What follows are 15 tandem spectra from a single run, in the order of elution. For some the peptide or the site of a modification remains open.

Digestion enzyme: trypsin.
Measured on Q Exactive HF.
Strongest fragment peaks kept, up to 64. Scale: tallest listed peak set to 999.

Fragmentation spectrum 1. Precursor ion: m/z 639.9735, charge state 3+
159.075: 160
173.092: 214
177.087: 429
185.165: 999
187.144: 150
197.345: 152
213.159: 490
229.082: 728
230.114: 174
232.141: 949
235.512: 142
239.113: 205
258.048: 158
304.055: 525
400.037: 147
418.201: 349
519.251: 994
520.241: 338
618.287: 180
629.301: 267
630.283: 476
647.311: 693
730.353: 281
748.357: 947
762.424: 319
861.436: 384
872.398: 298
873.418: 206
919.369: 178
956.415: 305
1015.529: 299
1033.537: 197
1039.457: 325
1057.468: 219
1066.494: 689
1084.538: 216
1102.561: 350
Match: ATQQQHDFTLTQTADGR, probability 99%
Formula: C79H124N26O30
Precursor mass error: +0.5 ppm
Precursor neutral mass: 1916.899 Da
Fragment ions: 519.25 (y5) | 232.14 (y2) | 748.36 (y7) | 647.31 (y6) | 630.28 (y6-NH3) | 861.44 (y8) | 418.20 (y4) | 520.24 (b9-H2O++) | 1039.46 (b9-H2O) | 956.42 (b8) | 872.40 (b16++) | 730.35 (y7-H2O) | 629.30 (y6-H2O) | 1057.47 (b9) | 173.09 (b2) | 873.42 (y15++) | 230.11 (int. TQ)

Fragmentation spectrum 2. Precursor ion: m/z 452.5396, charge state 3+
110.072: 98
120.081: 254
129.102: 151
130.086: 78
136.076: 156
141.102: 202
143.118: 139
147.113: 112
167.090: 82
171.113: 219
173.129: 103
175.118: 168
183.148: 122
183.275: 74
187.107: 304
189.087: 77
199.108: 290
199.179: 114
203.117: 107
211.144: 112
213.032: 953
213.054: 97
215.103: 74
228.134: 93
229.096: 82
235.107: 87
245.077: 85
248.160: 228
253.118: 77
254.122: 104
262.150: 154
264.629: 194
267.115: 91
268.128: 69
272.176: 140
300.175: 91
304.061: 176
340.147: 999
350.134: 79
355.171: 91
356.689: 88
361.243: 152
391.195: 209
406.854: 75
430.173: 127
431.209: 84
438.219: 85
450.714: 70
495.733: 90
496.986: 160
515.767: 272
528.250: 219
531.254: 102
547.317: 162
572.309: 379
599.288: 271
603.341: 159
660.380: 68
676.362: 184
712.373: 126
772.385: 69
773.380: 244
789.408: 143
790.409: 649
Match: M[+15.9949]FADYLAHESR, probability 99%
Formula: C59H86N16O19S
Precursor mass error: -0.5 ppm
Precursor neutral mass: 1354.597 Da
Fragment ions: 599.29 (y5) | 120.08 (imm F) | 528.25 (y4) | 391.20 (y3) | 264.63 (y4++) | 175.12 (y1) | 136.08 (imm Y) | 262.15 (y2) | 712.37 (y6) | 531.25 (y9++) | 110.07 (imm H) | 267.12 (a2) | 495.73 (y8++) | 356.69 (y6++) | 438.22 (y7++) | 431.21 (prec-CH4SO+++) | 350.13 (int. ADY)

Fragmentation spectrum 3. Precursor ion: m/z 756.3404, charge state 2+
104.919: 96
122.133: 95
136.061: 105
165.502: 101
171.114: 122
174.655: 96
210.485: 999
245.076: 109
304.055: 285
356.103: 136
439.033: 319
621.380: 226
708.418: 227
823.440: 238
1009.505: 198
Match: EEDEWDSPHIVR, probability 90%
Formula: C65H94N18O24
Precursor mass error: -1.7 ppm
Precursor neutral mass: 1510.666 Da
Fragment ions: 823.44 (y7) | 708.42 (y6) | 621.38 (y5) | 1009.51 (y8) | 356.10 (b3-H2O)

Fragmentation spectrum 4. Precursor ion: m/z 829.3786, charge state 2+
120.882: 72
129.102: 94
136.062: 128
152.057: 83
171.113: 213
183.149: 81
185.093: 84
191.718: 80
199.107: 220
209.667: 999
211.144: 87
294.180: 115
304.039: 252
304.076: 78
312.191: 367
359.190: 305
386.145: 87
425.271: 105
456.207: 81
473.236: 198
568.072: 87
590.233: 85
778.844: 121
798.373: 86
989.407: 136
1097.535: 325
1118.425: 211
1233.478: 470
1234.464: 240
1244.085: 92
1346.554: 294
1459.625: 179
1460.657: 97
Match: TPLLDEEEEENPDK, probability 99%
Formula: C69H108N16O31
Precursor mass error: +3.6 ppm
Precursor neutral mass: 1656.743 Da
Fragment ions: 1233.48 (y10) | 312.19 (b3) | 359.19 (y3) | 1346.55 (y11) | 199.11 (b2) | 171.11 (a2) | 473.24 (y4) | 1459.63 (y12) | 989.41 (y8) | 778.84 (y13++) | 294.18 (b3-H2O) | 425.27 (b4) | 129.10 (y1-H2O) | 211.14 (int. PL) | 798.37 (b7) | 456.21 (y4-NH3) | 183.15 (int. PL-CO)

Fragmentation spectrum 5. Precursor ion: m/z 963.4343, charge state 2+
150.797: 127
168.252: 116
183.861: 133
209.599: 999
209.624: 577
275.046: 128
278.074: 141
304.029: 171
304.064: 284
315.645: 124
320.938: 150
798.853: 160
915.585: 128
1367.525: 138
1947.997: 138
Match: ADPWQEC[+57.0215]MDYAVTLAR, probability 60%
Precursor neutral mass: 1924.854 Da
Fragment ions: 1367.53 (b11)

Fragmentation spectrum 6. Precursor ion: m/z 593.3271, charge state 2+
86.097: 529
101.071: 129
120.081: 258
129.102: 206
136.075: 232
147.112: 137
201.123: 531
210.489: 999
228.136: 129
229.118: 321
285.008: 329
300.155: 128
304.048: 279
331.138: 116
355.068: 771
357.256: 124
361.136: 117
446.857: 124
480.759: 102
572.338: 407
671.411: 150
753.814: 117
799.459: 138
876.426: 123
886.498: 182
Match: DLASGAVPTNLK, probability 90%
Formula: C51H88N14O18
Precursor mass error: -0.4 ppm
Precursor neutral mass: 1184.640 Da
Fragment ions: 201.12 (a2) | 86.10 (imm L/I) | 572.34 (y5) | 229.12 (b2) | 129.10 (y1-H2O) | 886.50 (y9) | 671.41 (y6) | 799.46 (y8) | 147.11 (y1) | 228.14 (int. GAV) | 300.16 (b3)

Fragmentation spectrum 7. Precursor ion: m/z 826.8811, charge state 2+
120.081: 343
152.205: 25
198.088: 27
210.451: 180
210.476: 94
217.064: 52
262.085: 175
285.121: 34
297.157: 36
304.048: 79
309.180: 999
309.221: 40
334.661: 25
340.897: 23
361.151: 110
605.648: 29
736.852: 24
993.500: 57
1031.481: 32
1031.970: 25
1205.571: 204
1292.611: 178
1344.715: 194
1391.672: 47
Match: M[+15.9949]NVSPDVNYEELAR, probability 90%
Formula: C69H109N19O26S
Precursor mass error: -2.1 ppm
Precursor neutral mass: 1651.748 Da
Fragment ions: 1205.57 (y10) | 1292.61 (y11) | 262.09 (b2) | 361.15 (b3) | 993.50 (y8) | 1391.67 (y12) | 297.16 (b3-CH4SO) | 198.09 (b2-CH4SO)

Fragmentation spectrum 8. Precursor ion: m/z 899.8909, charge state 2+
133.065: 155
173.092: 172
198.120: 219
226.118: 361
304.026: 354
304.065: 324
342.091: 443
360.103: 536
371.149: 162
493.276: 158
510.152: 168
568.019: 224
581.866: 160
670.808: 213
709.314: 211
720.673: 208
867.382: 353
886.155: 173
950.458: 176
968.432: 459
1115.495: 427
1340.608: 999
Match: EDDVPQFTSAGENFDK, probability 90%
Formula: C77H111N19O31
Precursor mass error: -1.2 ppm
Precursor neutral mass: 1797.767 Da
Fragment ions: 1340.61 (y12) | 360.10 (b3) | 968.43 (y9) | 342.09 (b3-H2O) | 1115.50 (y10) | 226.12 (int. PQ) | 867.38 (y8) | 670.81 (y12++) | 709.31 (y6)

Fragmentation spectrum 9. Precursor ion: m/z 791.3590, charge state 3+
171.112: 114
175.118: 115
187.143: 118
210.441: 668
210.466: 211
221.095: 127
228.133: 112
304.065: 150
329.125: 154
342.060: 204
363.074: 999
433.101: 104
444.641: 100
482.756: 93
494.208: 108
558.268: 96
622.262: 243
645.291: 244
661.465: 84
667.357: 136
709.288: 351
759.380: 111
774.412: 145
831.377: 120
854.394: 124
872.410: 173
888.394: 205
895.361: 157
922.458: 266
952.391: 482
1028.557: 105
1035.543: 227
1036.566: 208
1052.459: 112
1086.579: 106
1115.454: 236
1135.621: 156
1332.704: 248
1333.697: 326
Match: LTESPC[+57.0215]ALVASQYGWSGNM[+15.9949]ER, probability 90%
Formula: C100H154N28O35S2
Precursor mass error: -0.9 ppm
Precursor neutral mass: 2371.055 Da
Fragment ions: 952.39 (y8) | 709.29 (y6) | 645.29 (y6-CH4SO) | 622.26 (y5) | 1115.45 (y9) | 888.39 (y8-CH4SO) | 872.41 (b8) | 895.36 (y7) | 329.13 (int. PC[+57.0215]A) | 854.39 (b8-H2O) | 187.14 (a2) | 175.12 (y1)

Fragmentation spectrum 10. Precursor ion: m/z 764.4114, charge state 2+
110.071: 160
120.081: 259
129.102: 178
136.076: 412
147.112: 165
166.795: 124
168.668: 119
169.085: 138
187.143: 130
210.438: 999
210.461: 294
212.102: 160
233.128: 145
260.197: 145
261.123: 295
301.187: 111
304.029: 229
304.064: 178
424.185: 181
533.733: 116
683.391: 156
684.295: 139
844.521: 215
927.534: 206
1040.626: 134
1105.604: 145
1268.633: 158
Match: YPYLM[+15.9949]LGDSLVLK, probability 90%
Formula: C72H114N14O20S
Precursor mass error: +1.8 ppm
Precursor neutral mass: 1526.808 Da
Fragment ions: 136.08 (imm Y) | 261.12 (b2) | 844.52 (y8) | 424.19 (b3) | 129.10 (y1-H2O) | 147.11 (y1) | 1268.63 (b11) | 233.13 (a2) | 260.20 (y2) | 684.30 (b5)

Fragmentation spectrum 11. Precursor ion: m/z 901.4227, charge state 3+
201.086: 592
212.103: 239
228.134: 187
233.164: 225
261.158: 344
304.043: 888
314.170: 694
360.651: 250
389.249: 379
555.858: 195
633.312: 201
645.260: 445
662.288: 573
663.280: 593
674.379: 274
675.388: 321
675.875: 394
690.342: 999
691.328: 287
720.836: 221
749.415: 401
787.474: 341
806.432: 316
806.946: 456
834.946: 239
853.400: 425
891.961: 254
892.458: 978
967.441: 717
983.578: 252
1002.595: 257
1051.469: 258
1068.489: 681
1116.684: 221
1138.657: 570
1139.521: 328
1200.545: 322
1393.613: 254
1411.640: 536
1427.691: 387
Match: AEILGNWNM[+15.9949]FVGSQATNYGEDLTR, probability 90%
Formula: C117H176N32O40S
Precursor mass error: +0.8 ppm
Precursor neutral mass: 2701.246 Da
Fragment ions: 690.34 (y6) | 967.44 (y8) | 314.17 (b3) | 1068.49 (y9) | 201.09 (b2) | 1411.64 (y13) | 853.40 (y7) | 389.25 (y3) | 1139.52 (y10) | 1051.47 (y9-NH3) | 1393.61 (y13-H2O) | 633.31 (y5)

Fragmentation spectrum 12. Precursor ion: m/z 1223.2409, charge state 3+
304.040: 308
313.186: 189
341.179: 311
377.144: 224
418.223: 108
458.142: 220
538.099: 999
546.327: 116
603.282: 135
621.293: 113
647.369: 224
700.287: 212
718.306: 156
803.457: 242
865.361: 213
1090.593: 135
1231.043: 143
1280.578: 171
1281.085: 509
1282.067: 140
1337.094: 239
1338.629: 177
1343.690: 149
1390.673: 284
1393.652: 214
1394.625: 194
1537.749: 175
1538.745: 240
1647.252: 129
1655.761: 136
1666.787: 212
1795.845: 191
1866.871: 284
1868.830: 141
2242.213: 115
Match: SGTIFDNFLITNDEAYAEEFGNETWGVTKAAEK, probability 90%
Formula: C164H239N39O57
Precursor mass error: +0.2 ppm
Precursor neutral mass: 3666.701 Da
Fragment ions: 1281.09 (y23++ iso1) | 341.18 (b4-H2O) | 1390.67 (y13) | 1866.87 (y17) | 803.46 (y8) | 1538.75 (y14 iso1) | 1337.09 (y24++) | 377.14 (int. FDN) | 647.37 (y6) | 1393.65 (y25++) | 865.36 (b8-NH3) | 1666.79 (y15) | 1795.85 (y16) | 1537.75 (y14) | 1280.58 (y23++) | 718.31 (b7-NH3) | 603.28 (b6-H2O) | 1090.59 (y10) | 546.33 (y5) | 621.29 (b6) | 418.22 (y4)

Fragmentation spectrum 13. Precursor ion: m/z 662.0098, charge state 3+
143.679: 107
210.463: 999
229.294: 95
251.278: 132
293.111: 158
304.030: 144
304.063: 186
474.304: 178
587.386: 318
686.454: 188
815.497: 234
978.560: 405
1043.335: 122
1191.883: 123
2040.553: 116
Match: FQLTDC[+57.0215]QIYEVLSVIR, probability 90%
Formula: C89H142N22O27S
Precursor mass error: -3.0 ppm
Precursor neutral mass: 1983.008 Da
Fragment ions: 978.56 (y8) | 587.39 (y5) | 815.50 (y7) | 686.45 (y6) | 474.30 (y4)

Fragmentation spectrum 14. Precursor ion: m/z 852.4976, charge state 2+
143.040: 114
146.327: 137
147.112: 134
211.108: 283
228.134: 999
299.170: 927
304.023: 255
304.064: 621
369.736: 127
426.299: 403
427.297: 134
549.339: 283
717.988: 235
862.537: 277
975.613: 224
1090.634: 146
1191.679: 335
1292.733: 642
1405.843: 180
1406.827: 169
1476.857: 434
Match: VQALTTDISLIFAALK, probability 99%
Formula: C79H134N18O23
Precursor mass error: -3.7 ppm
Precursor neutral mass: 1702.981 Da
Fragment ions: 228.13 (b2) | 299.17 (b3) | 1292.73 (y12) | 1476.86 (y14) | 1191.68 (y11) | 211.11 (b2-NH3) | 549.34 (y5) | 862.54 (y8) | 975.61 (y9) | 1405.84 (y13) | 1090.63 (y10) | 147.11 (y1)

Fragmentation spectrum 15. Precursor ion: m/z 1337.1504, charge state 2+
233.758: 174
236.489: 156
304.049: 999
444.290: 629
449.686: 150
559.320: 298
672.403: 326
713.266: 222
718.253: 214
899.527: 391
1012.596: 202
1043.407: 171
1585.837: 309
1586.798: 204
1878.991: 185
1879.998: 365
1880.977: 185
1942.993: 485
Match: EEGSEQAPLM[+15.9949]SEDELINIIDGVLR, probability 90%
Formula: C112H185N29O44S
Precursor mass error: +0.4 ppm
Precursor neutral mass: 2672.286 Da
Fragment ions: 444.29 (y4) | 1942.99 (y17) | 899.53 (y8) | 672.40 (y6) | 1585.84 (y14) | 559.32 (y5) | 713.27 (b7-H2O) | 1012.60 (y9)